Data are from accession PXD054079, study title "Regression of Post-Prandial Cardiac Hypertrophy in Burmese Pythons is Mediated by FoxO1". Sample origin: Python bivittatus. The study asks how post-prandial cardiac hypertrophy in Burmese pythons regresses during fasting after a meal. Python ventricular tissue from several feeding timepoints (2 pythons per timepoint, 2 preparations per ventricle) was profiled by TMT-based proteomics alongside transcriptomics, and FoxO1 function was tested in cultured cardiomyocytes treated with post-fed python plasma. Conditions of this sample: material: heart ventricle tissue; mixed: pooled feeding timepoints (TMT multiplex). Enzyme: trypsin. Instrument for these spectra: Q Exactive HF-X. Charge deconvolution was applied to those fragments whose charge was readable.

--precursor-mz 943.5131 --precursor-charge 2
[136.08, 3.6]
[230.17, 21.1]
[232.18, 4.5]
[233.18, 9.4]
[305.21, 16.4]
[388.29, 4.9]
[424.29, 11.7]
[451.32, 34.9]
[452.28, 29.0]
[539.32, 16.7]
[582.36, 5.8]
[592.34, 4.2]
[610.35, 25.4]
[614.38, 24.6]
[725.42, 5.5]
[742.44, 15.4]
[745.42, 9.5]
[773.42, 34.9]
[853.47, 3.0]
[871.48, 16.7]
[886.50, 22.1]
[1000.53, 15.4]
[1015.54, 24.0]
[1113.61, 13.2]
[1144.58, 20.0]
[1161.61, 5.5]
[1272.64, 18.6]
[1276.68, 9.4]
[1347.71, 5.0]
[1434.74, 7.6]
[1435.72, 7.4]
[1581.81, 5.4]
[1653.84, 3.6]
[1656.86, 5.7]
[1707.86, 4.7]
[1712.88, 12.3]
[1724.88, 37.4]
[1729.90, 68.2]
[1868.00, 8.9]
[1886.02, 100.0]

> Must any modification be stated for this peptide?
Yep: a TMTpro tag on the N-terminus and a TMTpro tag on K10.

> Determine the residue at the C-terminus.
Lysine, i.e. K.

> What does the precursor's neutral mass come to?
It comes to 1885.012 Da, via (m/z − 1.00728) × 2.

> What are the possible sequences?
1) [+304.2071]-FSAYLEEQYK[+304.2071] [confident, 99%]

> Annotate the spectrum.
Y immonium = 136.08 | intact tag = 305.21 | a(1) = 424.29 | y(1) = 451.32 | b(1) = 452.28 | b(2) = 539.32 | a(3) = 582.36 | b(3)-18 = 592.34 | b(3) = 610.35 | y(2) = 614.38 | y(3)-17 = 725.42 | y(3) = 742.44 | a(4) = 745.42 | b(4) = 773.42 | y(4)-18 = 853.47 | y(4) = 871.48 | b(5) = 886.50 | y(5) = 1000.53 | b(6) = 1015.54 | y(6) = 1113.61 | b(7) = 1144.58 | b(8) = 1272.64 | y(7) = 1276.68 | y(8) = 1347.71 | y(9) = 1434.74 | b(9) = 1435.72 | prec = 1886.02

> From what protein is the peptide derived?
Alpha-1,4 glucan phosphorylase (LOC103048179, A0A9F2WBX9), residues 546 to 555.

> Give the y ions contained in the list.
y1, y2, y3, y4, y5, y6, y7, y8 and y9.

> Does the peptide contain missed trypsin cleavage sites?
There are none.